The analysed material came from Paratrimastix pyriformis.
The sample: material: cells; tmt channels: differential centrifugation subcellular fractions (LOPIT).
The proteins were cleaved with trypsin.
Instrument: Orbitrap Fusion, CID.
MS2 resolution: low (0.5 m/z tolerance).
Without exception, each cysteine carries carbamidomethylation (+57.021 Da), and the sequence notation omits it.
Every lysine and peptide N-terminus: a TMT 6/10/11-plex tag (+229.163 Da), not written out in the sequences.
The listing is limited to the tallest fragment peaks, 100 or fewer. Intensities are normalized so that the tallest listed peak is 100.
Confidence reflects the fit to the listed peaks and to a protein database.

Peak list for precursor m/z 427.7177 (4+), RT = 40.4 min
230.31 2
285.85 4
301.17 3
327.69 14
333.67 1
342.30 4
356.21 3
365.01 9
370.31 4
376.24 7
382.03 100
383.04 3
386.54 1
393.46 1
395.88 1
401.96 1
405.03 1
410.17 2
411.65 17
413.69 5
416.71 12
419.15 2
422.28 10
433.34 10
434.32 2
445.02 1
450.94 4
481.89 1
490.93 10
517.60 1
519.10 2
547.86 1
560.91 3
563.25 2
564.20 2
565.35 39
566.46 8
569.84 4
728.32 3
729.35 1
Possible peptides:
#1 YGDYHDGTHGK: firm
PTMs: only the fixed ones | Calculated mass: 1706.8418 Da | Bonds covered: 4 of 10 | Source protein: protein-tyrosine-phosphatase (PAPYR_1863, A0ABQ8UYB5) | Taxon: Paratrimastix pyriformis
Peak annotations: y3^2+ 285.85; y7^3+ 327.69; y1 376.24; y8^3+ 382.03; y6^2+ or a2 422.28; y2 or b5^2+ 433.34; y7^2+ or b6^2+ 490.93; b8-18^2+ 560.91; b3 565.35; b3 M+1 566.46; b8^2+ 569.84